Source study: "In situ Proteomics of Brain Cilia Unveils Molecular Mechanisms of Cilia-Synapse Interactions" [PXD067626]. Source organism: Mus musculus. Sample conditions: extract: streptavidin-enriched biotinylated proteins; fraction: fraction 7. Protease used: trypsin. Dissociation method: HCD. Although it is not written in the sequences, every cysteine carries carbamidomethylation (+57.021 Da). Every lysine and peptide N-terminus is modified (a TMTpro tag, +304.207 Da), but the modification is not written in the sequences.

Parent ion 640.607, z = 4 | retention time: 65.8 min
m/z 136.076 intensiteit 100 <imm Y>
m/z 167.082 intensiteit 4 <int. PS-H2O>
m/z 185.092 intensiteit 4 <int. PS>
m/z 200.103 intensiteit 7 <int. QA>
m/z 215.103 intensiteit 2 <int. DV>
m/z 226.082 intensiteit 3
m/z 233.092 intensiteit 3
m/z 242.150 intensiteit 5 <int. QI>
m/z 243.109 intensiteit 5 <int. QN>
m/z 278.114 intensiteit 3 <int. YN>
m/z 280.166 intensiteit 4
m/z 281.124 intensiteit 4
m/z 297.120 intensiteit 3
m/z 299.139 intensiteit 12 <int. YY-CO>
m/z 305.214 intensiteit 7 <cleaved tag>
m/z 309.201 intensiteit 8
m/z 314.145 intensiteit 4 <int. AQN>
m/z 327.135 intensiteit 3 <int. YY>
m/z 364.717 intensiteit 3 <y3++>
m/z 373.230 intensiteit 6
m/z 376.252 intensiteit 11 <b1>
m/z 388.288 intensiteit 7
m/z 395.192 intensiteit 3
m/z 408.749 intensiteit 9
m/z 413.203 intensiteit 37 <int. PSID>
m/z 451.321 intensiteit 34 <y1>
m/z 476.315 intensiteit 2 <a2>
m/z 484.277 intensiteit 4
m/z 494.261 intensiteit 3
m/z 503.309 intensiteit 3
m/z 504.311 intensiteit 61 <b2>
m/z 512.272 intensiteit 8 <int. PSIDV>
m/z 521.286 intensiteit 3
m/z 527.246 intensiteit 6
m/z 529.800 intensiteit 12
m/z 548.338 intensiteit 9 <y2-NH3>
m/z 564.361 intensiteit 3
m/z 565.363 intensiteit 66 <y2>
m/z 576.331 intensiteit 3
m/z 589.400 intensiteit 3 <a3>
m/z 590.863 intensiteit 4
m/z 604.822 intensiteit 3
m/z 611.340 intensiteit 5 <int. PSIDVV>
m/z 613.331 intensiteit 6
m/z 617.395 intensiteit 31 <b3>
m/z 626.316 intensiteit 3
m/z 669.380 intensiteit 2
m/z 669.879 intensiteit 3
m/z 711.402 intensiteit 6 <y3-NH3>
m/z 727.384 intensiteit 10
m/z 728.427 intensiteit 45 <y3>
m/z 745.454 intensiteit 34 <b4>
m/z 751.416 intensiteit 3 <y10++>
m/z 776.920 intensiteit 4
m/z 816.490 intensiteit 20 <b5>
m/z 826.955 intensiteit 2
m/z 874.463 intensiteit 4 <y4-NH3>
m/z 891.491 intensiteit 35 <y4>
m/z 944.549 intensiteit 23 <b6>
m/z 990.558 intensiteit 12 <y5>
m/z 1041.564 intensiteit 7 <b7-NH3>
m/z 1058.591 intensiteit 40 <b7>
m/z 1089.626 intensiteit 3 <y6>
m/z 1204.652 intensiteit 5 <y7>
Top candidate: AQIQAQNPSIDVVYYNK (very high)
Elemental formula: C103[13C]14H185N25[15N]4O34; Calculated mass: 2558.3990 Da; Bond coverage: 14 of 16; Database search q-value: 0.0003; Organism: Mus musculus; Observed mass: 2558.399 Da; Order not fixed by the main ion series: P8-I10